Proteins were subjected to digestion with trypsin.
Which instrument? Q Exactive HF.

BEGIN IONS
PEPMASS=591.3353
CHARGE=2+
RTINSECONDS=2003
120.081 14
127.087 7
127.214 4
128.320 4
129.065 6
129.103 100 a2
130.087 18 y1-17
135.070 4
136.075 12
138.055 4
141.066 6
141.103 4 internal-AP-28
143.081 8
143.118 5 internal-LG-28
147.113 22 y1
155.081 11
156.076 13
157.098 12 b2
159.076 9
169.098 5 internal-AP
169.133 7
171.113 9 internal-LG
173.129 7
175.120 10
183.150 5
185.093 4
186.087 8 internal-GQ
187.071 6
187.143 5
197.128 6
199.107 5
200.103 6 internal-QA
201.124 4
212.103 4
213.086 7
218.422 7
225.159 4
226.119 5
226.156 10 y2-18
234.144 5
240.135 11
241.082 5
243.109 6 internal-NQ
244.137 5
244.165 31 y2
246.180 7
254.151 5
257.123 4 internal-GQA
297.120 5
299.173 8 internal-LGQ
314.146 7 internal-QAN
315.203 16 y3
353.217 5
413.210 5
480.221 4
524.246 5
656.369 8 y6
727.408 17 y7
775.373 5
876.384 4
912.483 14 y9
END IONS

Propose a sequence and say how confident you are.
GVLGQANQVAPK, probability 99%